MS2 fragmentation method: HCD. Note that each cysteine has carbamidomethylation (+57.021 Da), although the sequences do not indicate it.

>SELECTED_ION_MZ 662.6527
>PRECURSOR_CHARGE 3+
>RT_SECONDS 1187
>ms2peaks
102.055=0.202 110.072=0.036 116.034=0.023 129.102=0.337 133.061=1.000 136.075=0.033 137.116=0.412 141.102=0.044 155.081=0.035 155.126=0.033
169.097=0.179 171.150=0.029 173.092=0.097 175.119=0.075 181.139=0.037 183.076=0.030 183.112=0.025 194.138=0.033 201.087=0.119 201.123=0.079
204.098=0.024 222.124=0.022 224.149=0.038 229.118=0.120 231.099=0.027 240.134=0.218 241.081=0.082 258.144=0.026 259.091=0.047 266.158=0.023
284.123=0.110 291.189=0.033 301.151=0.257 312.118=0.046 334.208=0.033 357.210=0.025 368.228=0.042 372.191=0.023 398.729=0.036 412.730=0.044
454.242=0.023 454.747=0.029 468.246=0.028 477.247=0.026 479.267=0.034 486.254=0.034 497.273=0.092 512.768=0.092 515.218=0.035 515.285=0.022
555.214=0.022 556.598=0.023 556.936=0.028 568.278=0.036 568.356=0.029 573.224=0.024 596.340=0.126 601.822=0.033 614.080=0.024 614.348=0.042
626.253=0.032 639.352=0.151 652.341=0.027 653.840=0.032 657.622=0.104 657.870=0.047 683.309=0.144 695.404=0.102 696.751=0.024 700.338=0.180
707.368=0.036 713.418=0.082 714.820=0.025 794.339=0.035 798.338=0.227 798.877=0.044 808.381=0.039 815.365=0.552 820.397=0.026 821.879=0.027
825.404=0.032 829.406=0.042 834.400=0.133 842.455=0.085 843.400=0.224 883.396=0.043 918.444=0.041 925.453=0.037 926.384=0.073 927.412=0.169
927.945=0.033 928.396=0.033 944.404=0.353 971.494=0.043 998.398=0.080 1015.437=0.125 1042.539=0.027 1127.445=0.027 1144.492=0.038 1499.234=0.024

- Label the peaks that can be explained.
  102.055 (a1) | 116.034 (y1-NH3) | 133.061 (y1) | 141.102 (internal AP-CO) | 169.097 (internal AP) | 173.092 (internal EA-CO) | 183.076 (internal EA-H2O) | 201.087 (internal EA) | 201.123 (internal EV-CO) | 204.098 (y2) | 229.118 (internal EV) | 231.099 (internal EE-CO) | 240.134 (b2-H2O) | 241.081 (internal EE-H2O) | 258.144 (b2) | 259.091 (internal EE) | 284.123 (y3-NH3) | 301.151 (y3) | 357.210 (b6 2+) | 368.228 (b3-H2O) | 372.191 (y4) | 412.730 (b7-H2O 2+) | 477.247 (b8-H2O 2+) | 486.254 (b8 2+) | 497.273 (b4-H2O) | 512.768 (b9-H2O 2+) | 515.285 (b4) | 596.340 (b5-H2O) | 614.348 (b5) | 683.309 (y7-NH3) | 695.404 (b6-H2O) | 700.338 (y7) | 713.418 (b6) | 798.338 (y8-NH3) | 798.877 (b14-H2O 2+) | 815.365 (y8) | 834.400 (b15-H2O 2+) | 842.455 (b7) | 843.400 (b15 2+) | 918.444 (b17-H2O 2+) | 926.384 (y9-H2O) | 944.404 (y9) | 971.494 (b8) | 998.398 (y10-NH3) | 1015.437 (y10) | 1042.539 (b9) | 1127.445 (y11-NH3) | 1144.492 (y11)

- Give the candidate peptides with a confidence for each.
  EKKEVVEEAEN[Deamidated]GRDAPAN
ID confidence: 99%
Alternatives: -

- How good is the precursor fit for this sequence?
  Calculated m/z 662.6519 implies an error of +1.3 ppm.

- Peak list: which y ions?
  y1, y2, y3, y4, y7, y8, y9, y10 and y11.

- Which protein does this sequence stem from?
  Prothymosin alpha (PTMA, P06454), residues 19 to 36.

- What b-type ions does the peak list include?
  b2, b4, b5, b6, b7, b8, b9 and b15.